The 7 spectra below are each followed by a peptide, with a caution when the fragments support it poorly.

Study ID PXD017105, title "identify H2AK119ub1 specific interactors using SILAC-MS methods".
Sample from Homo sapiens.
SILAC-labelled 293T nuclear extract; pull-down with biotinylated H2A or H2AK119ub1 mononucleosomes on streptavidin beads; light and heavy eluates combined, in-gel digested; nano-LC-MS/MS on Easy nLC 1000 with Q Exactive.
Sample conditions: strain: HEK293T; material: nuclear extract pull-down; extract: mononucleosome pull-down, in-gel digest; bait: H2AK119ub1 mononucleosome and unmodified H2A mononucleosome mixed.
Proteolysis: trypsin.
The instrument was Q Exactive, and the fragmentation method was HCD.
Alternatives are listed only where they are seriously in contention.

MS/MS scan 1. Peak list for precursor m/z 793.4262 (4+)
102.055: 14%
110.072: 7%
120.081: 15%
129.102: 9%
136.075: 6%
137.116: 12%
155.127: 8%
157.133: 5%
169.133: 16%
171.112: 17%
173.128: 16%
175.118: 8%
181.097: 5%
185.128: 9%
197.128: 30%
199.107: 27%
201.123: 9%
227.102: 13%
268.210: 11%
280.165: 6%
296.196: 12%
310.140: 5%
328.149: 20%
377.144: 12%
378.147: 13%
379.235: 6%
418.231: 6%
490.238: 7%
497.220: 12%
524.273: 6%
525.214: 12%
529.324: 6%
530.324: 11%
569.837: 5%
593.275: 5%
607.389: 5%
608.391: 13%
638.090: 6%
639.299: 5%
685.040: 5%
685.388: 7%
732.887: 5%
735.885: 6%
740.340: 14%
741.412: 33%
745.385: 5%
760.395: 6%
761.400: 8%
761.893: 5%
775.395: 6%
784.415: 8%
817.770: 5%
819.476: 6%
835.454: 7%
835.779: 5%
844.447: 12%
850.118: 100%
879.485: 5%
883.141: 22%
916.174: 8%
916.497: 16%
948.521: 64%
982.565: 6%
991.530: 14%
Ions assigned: [(102.055, "imm. E"), (169.133, "PV-CO internal"), (171.112, "a2"), (173.128, "VT-CO internal"), (175.118, "y1"), (181.097, "b2-H2O"), (197.128, "PV internal"), (199.107, "b2"), (201.123, "VT internal"), (227.102, "PE internal"), (296.196, "PVV internal"), (310.140, "b3-H2O"), (328.149, "b3"), (524.273, "b5"), (569.837, "y10 2+"), (685.040, "y18 3+"), (817.770, "y22 3+"), (850.118, "y23 3+"), (883.141, "y24 3+"), (948.521, "y26 3+"), (982.565, "y9"), (991.530, "y27 3+")]
Suggested sequence: TPEPVVPTAPELRPSTSTD[Carbamidomethyl]RPVTPKPTSR
Confidence: doubtful, 20%
Alternatives: TPEPVVPTAPE[Carbamidomethyl]LRPSTSTDRPVTPKPTSR [doubtful, 15%]
The fragments leave the site open.

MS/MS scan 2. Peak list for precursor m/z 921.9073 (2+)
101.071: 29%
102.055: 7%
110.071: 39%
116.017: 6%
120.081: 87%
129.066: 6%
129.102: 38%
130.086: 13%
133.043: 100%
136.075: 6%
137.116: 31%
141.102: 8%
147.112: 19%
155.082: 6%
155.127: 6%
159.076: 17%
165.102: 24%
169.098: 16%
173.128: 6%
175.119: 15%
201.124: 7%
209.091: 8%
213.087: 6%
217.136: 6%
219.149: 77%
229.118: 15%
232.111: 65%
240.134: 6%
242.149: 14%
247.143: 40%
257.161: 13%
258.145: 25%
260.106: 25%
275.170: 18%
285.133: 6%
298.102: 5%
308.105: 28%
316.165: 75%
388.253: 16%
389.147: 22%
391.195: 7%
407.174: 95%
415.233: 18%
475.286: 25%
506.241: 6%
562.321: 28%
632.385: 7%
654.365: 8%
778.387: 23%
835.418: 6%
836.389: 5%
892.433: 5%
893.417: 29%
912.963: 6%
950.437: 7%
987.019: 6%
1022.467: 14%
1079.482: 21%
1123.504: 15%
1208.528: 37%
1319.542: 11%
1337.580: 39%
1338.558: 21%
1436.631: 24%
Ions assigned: [(101.071, "imm. Q"), (102.055, "imm. E"), (120.081, "imm. F"), (129.102, "y1-H2O"), (130.086, "y1-NH3"), (133.043, "imm. C(cam)"), (147.112, "y1"), (173.128, "SL-CO internal"), (201.124, "SL internal"), (219.149, "a2"), (229.118, "VE internal"), (232.111, "C[Carbamidomethyl]V-CO internal"), (242.149, "LQ internal"), (247.143, "b2"), (257.161, "y2-H2O"), (258.145, "y2-NH3"), (260.106, "C[Carbamidomethyl]V internal"), (275.170, "y2"), (308.105, "FC[Carbamidomethyl] internal"), (388.253, "y3"), (389.147, "C[Carbamidomethyl]VE internal"), (407.174, "b3"), (475.286, "y4"), (506.241, "b4"), (562.321, "y5"), (778.387, "y7"), (893.417, "y8"), (1079.482, "y9"), (1208.528, "y10"), (1319.542, "y11-H2O"), (1337.580, "y11"), (1436.631, "y12")]
Suggested sequence: VFC[Carbamidomethyl]VEEE[Carbamidomethyl]DSESSLQK
Confidence: doubtful, 35%
Alternatives: VFC[Carbamidomethyl]VEE[Carbamidomethyl]EDSESSLQK [doubtful, 15%]; VFC[Carbamidomethyl]VEEED[Carbamidomethyl]SESSLQK [doubtful, 15%]
The fragments leave the site open.

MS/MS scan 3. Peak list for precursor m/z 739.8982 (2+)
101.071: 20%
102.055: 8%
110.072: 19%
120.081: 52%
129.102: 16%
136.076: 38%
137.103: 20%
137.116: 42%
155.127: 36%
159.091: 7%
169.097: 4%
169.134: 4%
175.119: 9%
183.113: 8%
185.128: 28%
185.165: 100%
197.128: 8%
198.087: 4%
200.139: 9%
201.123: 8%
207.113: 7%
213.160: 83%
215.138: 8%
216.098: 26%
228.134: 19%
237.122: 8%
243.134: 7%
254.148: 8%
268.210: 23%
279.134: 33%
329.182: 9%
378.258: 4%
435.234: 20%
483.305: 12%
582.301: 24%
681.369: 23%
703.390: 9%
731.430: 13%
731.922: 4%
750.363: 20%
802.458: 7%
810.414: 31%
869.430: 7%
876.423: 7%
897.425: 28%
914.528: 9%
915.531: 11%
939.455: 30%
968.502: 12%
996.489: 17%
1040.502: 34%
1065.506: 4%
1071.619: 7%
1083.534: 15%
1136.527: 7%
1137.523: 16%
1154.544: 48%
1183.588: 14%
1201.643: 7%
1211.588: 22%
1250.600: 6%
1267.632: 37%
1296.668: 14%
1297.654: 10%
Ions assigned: [(101.071, "imm. Q"), (120.081, "imm. F"), (136.076, "imm. Y"), (137.116, "y1-H2O"), (155.127, "y1"), (159.091, "imm. W"), (237.122, "b2-NH3"), (254.148, "b2"), (268.210, "y2"), (329.182, "SQL internal"), (378.258, "y3-H2O"), (483.305, "y4"), (750.363, "b5"), (869.430, "a6"), (897.425, "b6"), (968.502, "a7"), (996.489, "b7"), (1065.506, "b8-H2O"), (1083.534, "b8"), (1183.588, "a9"), (1211.588, "b9")]
Suggested sequence: SR[Label:13C(6)15N(4)]FWYFVSQLK[Label:13C(6)15N(2)]
Confidence: confident, 99%
Precursor error: -1.2 ppm
Backbone bonds with an ion: 7 of 10

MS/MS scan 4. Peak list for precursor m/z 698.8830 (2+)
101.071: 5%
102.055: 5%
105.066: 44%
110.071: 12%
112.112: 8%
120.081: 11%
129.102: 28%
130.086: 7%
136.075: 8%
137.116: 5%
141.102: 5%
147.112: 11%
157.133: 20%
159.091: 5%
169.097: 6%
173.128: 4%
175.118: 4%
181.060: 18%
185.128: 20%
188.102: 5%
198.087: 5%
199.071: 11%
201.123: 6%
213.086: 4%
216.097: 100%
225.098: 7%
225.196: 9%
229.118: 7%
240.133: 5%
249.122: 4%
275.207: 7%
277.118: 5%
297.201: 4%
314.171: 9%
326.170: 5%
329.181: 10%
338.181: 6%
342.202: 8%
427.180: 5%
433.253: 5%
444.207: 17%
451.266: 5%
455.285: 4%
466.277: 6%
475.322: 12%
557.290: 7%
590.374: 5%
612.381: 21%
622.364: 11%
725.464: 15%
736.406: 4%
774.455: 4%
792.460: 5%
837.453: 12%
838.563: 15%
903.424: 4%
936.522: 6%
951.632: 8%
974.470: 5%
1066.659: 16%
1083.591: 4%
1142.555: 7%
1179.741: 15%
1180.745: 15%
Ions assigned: [(102.055, "imm. E"), (120.081, "imm. F"), (137.116, "y1-H2O"), (157.133, "a2"), (185.128, "b2"), (297.201, "y3"), (314.171, "b3"), (622.364, "y6"), (736.406, "y7"), (837.453, "y8"), (936.522, "y9"), (1083.591, "y10")]
Suggested sequence: ALEFVTNPDIAAK[Label:13C(6)15N(2)]
Confidence: fairly confident, 95%
Precursor error: +1.8 ppm
Backbone bonds with an ion: 7 of 12

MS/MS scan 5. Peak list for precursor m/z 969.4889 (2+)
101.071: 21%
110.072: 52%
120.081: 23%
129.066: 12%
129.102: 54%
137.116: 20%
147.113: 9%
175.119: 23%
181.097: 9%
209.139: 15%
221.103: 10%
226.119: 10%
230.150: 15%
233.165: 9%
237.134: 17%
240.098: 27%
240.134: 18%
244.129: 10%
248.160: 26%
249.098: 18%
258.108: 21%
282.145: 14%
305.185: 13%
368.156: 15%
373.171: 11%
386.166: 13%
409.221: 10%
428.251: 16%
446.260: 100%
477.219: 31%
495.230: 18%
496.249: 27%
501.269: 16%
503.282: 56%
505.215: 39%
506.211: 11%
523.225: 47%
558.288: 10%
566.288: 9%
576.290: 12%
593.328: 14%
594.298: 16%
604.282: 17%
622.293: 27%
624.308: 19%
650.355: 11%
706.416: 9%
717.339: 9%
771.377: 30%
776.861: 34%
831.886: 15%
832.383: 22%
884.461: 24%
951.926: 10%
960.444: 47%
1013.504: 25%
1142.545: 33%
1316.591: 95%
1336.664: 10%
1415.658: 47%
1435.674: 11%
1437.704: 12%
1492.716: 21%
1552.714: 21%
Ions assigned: [(120.081, "imm. F"), (129.102, "y1-H2O"), (147.113, "y1"), (226.119, "b2-H2O"), (230.150, "y2-H2O"), (244.129, "b2"), (248.160, "y2"), (373.171, "b3"), (428.251, "y4-H2O"), (446.260, "y4"), (501.269, "b4"), (593.328, "y5"), (706.416, "y6"), (717.339, "b6"), (1336.664, "y11"), (1437.704, "y12"), (1492.716, "b12")]
Suggested sequence: KDEKTDTLED[Carbamidomethyl]LFPTTK
Confidence: doubtful, 35%
Alternatives: KDEKTDTLE[Carbamidomethyl]DLFPTTK [doubtful, 35%]
The fragments leave the site open.

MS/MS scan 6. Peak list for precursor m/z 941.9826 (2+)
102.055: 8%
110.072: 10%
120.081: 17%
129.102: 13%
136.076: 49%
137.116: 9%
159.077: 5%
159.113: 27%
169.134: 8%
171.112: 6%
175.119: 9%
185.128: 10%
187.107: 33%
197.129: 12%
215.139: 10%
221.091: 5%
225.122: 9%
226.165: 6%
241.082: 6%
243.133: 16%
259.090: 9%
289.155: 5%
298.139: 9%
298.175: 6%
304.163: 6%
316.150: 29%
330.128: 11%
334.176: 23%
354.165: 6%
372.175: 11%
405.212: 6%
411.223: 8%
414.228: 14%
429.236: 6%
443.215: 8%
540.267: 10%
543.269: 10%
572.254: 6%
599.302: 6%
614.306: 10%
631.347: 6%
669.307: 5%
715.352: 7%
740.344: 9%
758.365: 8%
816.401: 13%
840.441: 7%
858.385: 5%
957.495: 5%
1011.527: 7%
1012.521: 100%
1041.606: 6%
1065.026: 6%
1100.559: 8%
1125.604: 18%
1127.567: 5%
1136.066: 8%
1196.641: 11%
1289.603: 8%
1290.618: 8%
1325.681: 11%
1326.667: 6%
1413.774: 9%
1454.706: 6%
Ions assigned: [(102.055, "imm. E"), (137.116, "y1-H2O"), (159.113, "a2"), (169.134, "PV-CO internal"), (185.128, "AL internal"), (187.107, "b2"), (197.129, "PV internal"), (215.139, "EL-CO internal"), (225.122, "EL-H2O internal"), (226.165, "y2"), (241.082, "EE-H2O internal"), (243.133, "EL internal"), (259.090, "EE internal"), (298.139, "b3-H2O"), (298.175, "PVT internal"), (316.150, "b3"), (330.128, "EEA internal"), (354.165, "ELE-H2O internal"), (372.175, "ELE internal"), (411.223, "b4-H2O"), (414.228, "y4"), (429.236, "b4"), (443.215, "LEEA internal"), (540.267, "b5-H2O"), (543.269, "y5"), (599.302, "PVTTAE internal"), (614.306, "y6"), (669.307, "b6-H2O"), (715.352, "y7"), (740.344, "b7-H2O"), (758.365, "b7"), (816.401, "y8"), (1012.521, "y10"), (1125.604, "y11"), (1196.641, "y12"), (1325.681, "y13"), (1454.706, "y14")]
Suggested sequence: SVELEEALPVTTAEGMAK[Label:13C(6)15N(2)]
Confidence: confident, 99%
Precursor error: +1.1 ppm
Backbone bonds with an ion: 13 of 17

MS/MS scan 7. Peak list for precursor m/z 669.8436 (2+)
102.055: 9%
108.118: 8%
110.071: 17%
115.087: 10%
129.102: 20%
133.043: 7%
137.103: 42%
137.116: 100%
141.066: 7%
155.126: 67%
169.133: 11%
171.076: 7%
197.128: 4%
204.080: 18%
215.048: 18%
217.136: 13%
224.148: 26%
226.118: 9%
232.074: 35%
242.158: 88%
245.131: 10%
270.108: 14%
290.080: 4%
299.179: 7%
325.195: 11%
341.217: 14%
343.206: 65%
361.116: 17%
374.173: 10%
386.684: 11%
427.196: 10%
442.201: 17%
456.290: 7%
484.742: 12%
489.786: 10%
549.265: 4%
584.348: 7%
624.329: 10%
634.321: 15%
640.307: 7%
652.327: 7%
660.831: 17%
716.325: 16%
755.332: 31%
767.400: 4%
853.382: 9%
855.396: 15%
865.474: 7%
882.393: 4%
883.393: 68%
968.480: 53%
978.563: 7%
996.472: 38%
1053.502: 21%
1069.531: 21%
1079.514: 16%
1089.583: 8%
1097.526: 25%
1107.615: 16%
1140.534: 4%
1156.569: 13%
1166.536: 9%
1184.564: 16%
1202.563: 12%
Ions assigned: [(102.055, "imm. E"), (133.043, "imm. C(cam)"), (137.116, "y1-H2O"), (155.126, "y1"), (204.080, "a2"), (224.148, "y2-H2O"), (232.074, "b2"), (242.158, "y2"), (290.080, "C[Carbamidomethyl]E internal"), (325.195, "y3-H2O"), (343.206, "y3"), (361.116, "b3"), (442.201, "b7 2+"), (456.290, "y4"), (489.786, "y8 2+"), (549.265, "b9 2+"), (584.348, "y5"), (634.321, "y10 2+"), (640.307, "b5"), (660.831, "parent-H2O 2+"), (755.332, "b6"), (855.396, "a7"), (865.474, "y7"), (883.393, "b7"), (968.480, "a8"), (978.563, "y8"), (996.472, "b8"), (1069.531, "a9"), (1079.514, "b9-H2O"), (1097.526, "b9"), (1107.615, "y9"), (1156.569, "a10"), (1166.536, "b10-H2O"), (1184.564, "b10")]
Suggested sequence: AC[Carbamidomethyl]EIR[Label:13C(6)15N(4)]DQITSK[Label:13C(6)15N(2)]
Confidence: confident, 99%
Precursor error: -0.1 ppm
Backbone bonds with an ion: 10 of 10